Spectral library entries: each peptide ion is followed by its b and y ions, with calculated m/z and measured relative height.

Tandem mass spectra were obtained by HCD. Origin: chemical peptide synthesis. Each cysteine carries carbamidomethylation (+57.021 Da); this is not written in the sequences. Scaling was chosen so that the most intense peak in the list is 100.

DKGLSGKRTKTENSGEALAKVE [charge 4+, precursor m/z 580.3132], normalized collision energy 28
```
(148.060 41) [y1]
(244.129 18) [b2]
(247.129 18) [y2]
(315.695 8) [y6++]
(375.224 14) [y3]
(446.261 45) [y4]
(472.592 10) [b13+++]
(501.602 16) [b14+++]
(520.609 17) [b15+++]
(558.288 19) [b6]
(563.624 57) [b16+++]
(587.303 58) [b17+++]
(624.997 24) [b18+++]
(630.382 39) [y6]
(635.673 9) [y18+++]
(648.676 16) [b19+++]
(691.375 100) [b20+++]
(692.375 78) [y20+++]
(724.397 12) [b21+++]
(738.881 6) [y14++]
(751.900 9) [b14++]
(759.425 8) [y7]
(816.446 12) [y8]
(844.932 28) [b16++]
(880.450 24) [b17++]
(936.992 8) [b18++]
(972.511 11) [b19++]
```

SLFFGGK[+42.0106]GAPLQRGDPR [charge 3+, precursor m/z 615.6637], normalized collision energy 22
```
(201.123 27) [b2]
(272.172 100) [y2]
(348.192 29) [b3]
(469.762 8) [y8++]
(495.260 7) [b4]
(505.281 3) [y9++]
(533.791 17) [y10++]
(552.282 4) [b5]
(618.844 6) [y11++]
(647.355 17) [y12++]
(675.865 76) [y13++]
(701.385 4) [b13++]
(749.400 81) [y14++]
(779.409 6) [b7]
(787.410 44) [b15++]
(822.934 76) [y15++]
(836.430 1) [b8]
(907.467 5) [b9]
```

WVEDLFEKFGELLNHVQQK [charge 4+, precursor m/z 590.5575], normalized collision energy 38
```
(147.113 55) [y1]
(275.171 49) [y2]
(286.155 29) [b2]
(320.182 39) [y5++]
(377.204 24) [y6++]
(403.230 57) [y3]
(415.198 9) [b3]
(433.746 12) [y7++]
(480.937 4) [y12+++]
(490.288 23) [y8++]
(502.298 94) [y4]
(530.225 5) [b4]
(554.809 3) [y9++]
(572.974 6) [y14+++]
(583.320 31) [y10++]
(610.668 8) [y15+++]
(639.357 83) [y5]
(643.309 3) [b5]
(656.854 40) [y11++]
(720.902 31) [y12++]
(753.400 100) [y6]
(785.423 19) [y13++]
(858.957 21) [y14++]
(866.484 45) [y7]
(915.499 4) [y15++]
(973.013 4) [y16++]
(979.568 21) [y8]
(1037.534 3) [y17++]
(1108.611 6) [y9]
(1165.632 37) [y10]
(1312.701 29) [y11]
```

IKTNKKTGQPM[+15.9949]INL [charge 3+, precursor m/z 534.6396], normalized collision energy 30
```
(132.102 33) [y1]
(242.186 18) [b2]
(246.145 25) [y2]
(343.234 2) [b3]
(500.301 27) [b9++]
(548.827 5) [b10++]
(585.372 3) [b5]
(603.317 3) [y5]
(622.345 100) [b11++]
(678.887 60) [b12++]
(680.866 8) [y12++]
(735.909 72) [b13++]
(744.914 7) [y13++]
(999.595 10) [b9]
```

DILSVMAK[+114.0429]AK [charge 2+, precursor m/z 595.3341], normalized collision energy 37
```
(147.113 9) [y1]
(218.150 10) [y2]
(229.118 100) [b2]
(342.202 13) [b3]
(381.221 1) [y6++]
(429.234 8) [b4]
(460.288 43) [y3]
(531.325 54) [y4]
(662.365 83) [y5]
(761.434 46) [y6]
(848.466 97) [y7]
(961.550 39) [y8]
```

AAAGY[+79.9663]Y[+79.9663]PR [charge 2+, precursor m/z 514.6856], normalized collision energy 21
```
(143.081 14) [b2]
(175.119 1) [y1]
(214.119 10) [b3]
(271.140 1) [b4]
(272.172 5) [y2]
(379.619 1) [y4++]
(408.130 15) [y5++]
(443.648 100) [y6++]
(479.167 13) [y7++]
(758.231 5) [y4]
(815.253 28) [y5]
(886.290 20) [y6]
```

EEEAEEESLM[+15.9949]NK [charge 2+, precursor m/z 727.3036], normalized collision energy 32
```
(259.092 91) [b2]
(261.156 41) [y2]
(388.135 43) [b3]
(408.191 40) [y3]
(521.275 36) [y4]
(608.307 57) [y5]
(737.350 66) [y6]
(866.392 100) [y7]
(995.435 53) [y8]
(1066.472 52) [y9]
(1195.515 40) [y10]
```

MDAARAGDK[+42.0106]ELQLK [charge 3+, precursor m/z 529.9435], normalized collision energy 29
```
(147.113 4) [y1]
(247.075 10) [b2]
(260.197 5) [y2]
(318.112 2) [b3]
(388.255 1) [y3]
(501.340 3) [y4]
(600.341 2) [y10++]
(630.382 2) [y5]
(635.859 12) [y11++]
(671.378 54) [y12++]
(728.891 100) [y13++]
(800.488 4) [y6]
```

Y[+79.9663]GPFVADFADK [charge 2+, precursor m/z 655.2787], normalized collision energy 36
```
(147.113 16) [y1]
(262.140 36) [y2]
(301.058 9) [b2]
(333.177 31) [y3]
(398.111 11) [b3]
(480.245 52) [y4]
(505.253 15) [y9++]
(545.180 7) [b4]
(595.272 27) [y5]
(644.248 3) [b5]
(666.309 100) [y6]
(765.378 79) [y7]
(912.446 43) [y8]
(1009.499 7) [y9]
(1066.520 5) [y10]
```

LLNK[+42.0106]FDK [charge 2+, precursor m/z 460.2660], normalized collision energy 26
```
(147.113 3) [y1]
(227.175 19) [b2]
(262.140 4) [y2]
(341.218 1) [b3]
(347.182 2) [y5++]
(403.724 6) [y6++]
(409.208 9) [y3]
(511.324 2) [b4]
(579.314 9) [y4]
(693.357 100) [y5]
(806.441 38) [y6]
```